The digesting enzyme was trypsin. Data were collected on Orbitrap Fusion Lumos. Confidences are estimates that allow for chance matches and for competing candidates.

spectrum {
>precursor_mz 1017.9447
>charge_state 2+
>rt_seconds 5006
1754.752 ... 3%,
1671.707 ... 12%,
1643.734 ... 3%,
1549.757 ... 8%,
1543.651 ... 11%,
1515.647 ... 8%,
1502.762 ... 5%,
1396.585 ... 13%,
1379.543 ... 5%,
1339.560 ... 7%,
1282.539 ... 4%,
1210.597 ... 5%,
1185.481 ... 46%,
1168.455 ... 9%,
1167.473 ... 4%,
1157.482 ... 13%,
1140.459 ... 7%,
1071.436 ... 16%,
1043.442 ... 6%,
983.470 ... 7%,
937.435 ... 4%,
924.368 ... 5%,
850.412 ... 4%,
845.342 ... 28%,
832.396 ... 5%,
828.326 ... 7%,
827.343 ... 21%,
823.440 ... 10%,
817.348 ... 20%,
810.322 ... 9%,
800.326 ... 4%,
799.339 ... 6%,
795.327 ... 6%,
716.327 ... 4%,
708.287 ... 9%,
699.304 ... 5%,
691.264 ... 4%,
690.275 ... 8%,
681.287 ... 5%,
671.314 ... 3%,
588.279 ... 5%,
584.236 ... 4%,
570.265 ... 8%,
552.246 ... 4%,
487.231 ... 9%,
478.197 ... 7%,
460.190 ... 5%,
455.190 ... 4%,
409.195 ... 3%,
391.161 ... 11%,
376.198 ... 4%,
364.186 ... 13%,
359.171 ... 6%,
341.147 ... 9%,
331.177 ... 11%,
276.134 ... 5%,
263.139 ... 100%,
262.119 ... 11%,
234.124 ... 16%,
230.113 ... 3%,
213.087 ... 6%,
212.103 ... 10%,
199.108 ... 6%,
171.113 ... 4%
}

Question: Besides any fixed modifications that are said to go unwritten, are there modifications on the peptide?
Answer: Negative.

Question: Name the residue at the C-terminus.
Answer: It is phenylalanine (F).

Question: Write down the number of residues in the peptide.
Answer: 18 residues.

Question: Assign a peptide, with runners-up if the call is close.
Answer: NFESETHPENPGGFQTPF (prob. 99%)

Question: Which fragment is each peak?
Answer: 263.139: y2 | 1185.481: b10 | 845.342: b7 | 827.343: b7-H2O | 817.348: a7 | 234.124: a2 | 1071.436: b9 | 1157.482: a10 | 1396.585: b13 | 364.186: y3 | 1671.707: b15 | 1543.651: b14 | 262.119: b2 | 391.161: b3 | 212.103: internal NP | 341.147: internal PEN | 487.231: internal PGGFQ | 708.287: b6 | 1168.455: b10-NH3 | 1515.647: a14 | 690.275: b6-H2O | 478.197: b4 | 1339.560: b12 | 828.326: b7-NH3 | 1043.442: a9 | 359.171: internal PGGF | 199.108: internal TP | 832.396: y8-H2O | 1379.543: b13-NH3 | 276.134: internal FQ | 588.279: internal PGGFQT | 460.190: b4-H2O | 552.246: internal PENPGG | 1282.539: b11 | 1167.473: b10-H2O | 171.113: internal TP-CO | 455.190: internal SETH | 850.412: y8 | 691.264: b6-NH3 | 584.236: b10-H2O++ | 230.113: internal QT | 1754.752: b16-H2O

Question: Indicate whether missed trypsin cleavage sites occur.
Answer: Zero missed sites.

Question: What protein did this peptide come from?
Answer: Uncharacterized protein (g.29255, A0A1B6FNW6, Cuerna arida), residues 609 to 626; the same sequence is also encoded elsewhere (other genes: 1).

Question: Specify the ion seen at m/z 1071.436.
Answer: The ion at m/z 1071.436 is b9, corresponding to the first 9 residues (NFESETHPE), charge 1+.